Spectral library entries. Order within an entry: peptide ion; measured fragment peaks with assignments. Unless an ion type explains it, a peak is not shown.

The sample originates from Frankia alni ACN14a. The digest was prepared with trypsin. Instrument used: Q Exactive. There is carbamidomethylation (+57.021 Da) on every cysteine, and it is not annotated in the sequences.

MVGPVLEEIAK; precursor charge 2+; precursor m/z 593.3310
84.05, 4.5 imm E-H2O
84.08, 4.5 imm K-NH3
86.10, 42.8 imm L/I
102.06, 2.8 imm E
104.05, 26.1 imm M
129.10, 14.1 y1-H2O
130.09, 6.1 y1-NH3
147.11, 12.5 y1
201.12, 3.8 y2-NH3
203.12, 100.0 a2
218.15, 8.7 y2
231.12, 20.9 b2
254.15, 12.6 VGP internal
288.14, 4.9 b3
310.21, 2.9 PVL internal
331.24, 4.3 y3
367.24, 2.9 GPVL internal
372.18, 5.6 LEE internal
449.77, 14.7 y8(2+)
460.28, 7.6 y4
568.30, 3.0 PVLEE internal
589.32, 13.2 y5
702.40, 30.3 y6
801.47, 13.5 y7
898.53, 8.9 y8
955.55, 37.9 y9
1054.61, 4.6 y10
Match probability: 0.99

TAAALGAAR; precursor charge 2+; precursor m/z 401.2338
74.06, 22.7 a1
86.10, 100.0 imm L/I
112.09, 11.8 imm R-NH3
145.10, 76.4 a2
155.08, 2.8 b2-H2O
158.09, 11.8 y1-NH3
173.09, 65.6 b2
175.12, 68.0 y1
214.12, 9.5 AAA internal
226.12, 3.9 b3-H2O
229.13, 3.6 y2-NH3
242.15, 3.1 ALG internal
244.13, 26.0 b3
245.13, 3.2 b3 M+1
315.17, 3.5 b4
357.19, 2.4 y4-NH3
374.21, 48.2 y4
392.22, 14.2 parent-H2O(2+)
392.72, 16.7 parent-NH3(2+)
487.30, 28.2 y5
558.34, 28.1 y6
629.37, 37.4 y7
Match probability: 0.99

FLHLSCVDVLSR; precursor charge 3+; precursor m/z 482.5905
110.07, 28.1 imm H
120.08, 29.9 imm F
133.04, 16.0 imm C(cam)
158.09, 8.2 y1-NH3
175.12, 40.7 y1
185.16, 11.2 VL-CO internal
187.11, 20.3 VD-CO internal
201.12, 9.6 LS internal
213.16, 4.4 VL internal
215.10, 12.7 VD internal
223.16, 5.9 LH-CO internal
233.17, 4.4 a2
245.12, 14.6 y2-NH3
251.15, 16.3 LH internal
262.15, 36.0 y2
328.19, 2.6 DVL internal
357.22, 5.6 y3-H2O
358.21, 6.7 y3-NH3
370.68, 6.3 b6-H2O(2+)
375.24, 82.7 y3
379.69, 8.5 b6(2+)
398.22, 33.8 b3
474.30, 62.2 y4
486.73, 5.3 b8(2+)
511.30, 15.7 b4
571.33, 9.3 y5-H2O
580.32, 8.6 b5-H2O
589.33, 100.0 y5
598.34, 16.3 b5
688.40, 10.0 y6
730.37, 5.8 a6
740.36, 14.8 b6-H2O
758.36, 25.7 b6
857.44, 4.4 b7
972.46, 17.1 b8
Match probability: 0.99

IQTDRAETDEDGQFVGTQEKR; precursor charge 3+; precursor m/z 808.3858
175.12, 18.7 y1
186.09, 4.9 GQ internal
225.12, 5.5 b2-NH3
242.15, 17.2 b2
301.11, 4.9 DGQ internal
303.21, 21.8 y2
331.18, 4.5 y5(2+)
350.69, 3.2 y6-H2O(2+)
359.69, 15.0 y6(2+)
409.23, 5.2 y7(2+)
432.26, 4.1 y3
482.76, 10.5 y8(2+)
538.28, 4.5 y9-NH3(2+)
575.31, 4.9 y10(2+)
580.26, 3.4 b10(2+)
637.78, 4.8 b11(2+)
661.36, 13.6 y5
701.36, 4.6 y6-NH3
718.38, 100.0 y6
730.31, 5.4 b13(2+)
802.72, 12.5 parent-NH3(3+)
803.85, 6.0 b14(2+)
814.40, 17.1 b7
817.45, 62.5 y7
915.45, 4.3 b8
964.52, 50.4 y8
1030.48, 17.6 b9
1147.03, 3.8 y20-NH3(2+)
1149.60, 3.7 y10
1155.51, 3.7 y20(2+)
1159.52, 13.5 b10
1274.54, 17.0 b11
1331.56, 15.1 b12
1459.62, 18.0 b13
1460.62, 20.3 b13 M+1
1606.70, 4.3 b14
Match probability: 0.99